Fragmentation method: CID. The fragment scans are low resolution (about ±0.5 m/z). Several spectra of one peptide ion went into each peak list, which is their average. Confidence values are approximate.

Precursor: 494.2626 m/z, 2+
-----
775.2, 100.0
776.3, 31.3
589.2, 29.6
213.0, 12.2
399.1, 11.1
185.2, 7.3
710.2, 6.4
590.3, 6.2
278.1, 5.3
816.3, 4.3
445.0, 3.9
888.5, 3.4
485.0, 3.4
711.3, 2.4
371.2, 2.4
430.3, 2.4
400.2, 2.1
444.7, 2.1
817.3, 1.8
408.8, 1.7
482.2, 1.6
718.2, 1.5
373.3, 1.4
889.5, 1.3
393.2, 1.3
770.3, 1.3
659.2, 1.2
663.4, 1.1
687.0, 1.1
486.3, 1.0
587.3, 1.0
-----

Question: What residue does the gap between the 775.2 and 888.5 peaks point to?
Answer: Here the gap is 113.3, a match for leucine or isoleucine (L/I) with its residue mass of 113.1.

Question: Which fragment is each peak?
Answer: 278.1 y2 | 589.2 y5 | 775.2 y7 | 888.5 y8 | 444.7 y8++ | 213.0 b2 | 399.1 b4 | 710.2 b7 | 185.2 a2 | 371.2 a4 | 485.0 parent-H2O++ | 400.2 b4 isotope | 590.3 y5 isotope | 711.3 b7 isotope | 776.3 y7 isotope | 889.5 y8 isotope

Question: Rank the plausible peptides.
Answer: VLGEPVDMK (0.99)

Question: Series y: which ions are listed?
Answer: y2, y5, y7 and y8.

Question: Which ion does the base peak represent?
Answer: m/z 775.2 is due to y7, that is, the last 7 residues (GEPVDMK), charge 1+.

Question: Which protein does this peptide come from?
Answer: ATP synthase subunit beta (atpD, P0ABB4), residues 91 to 99.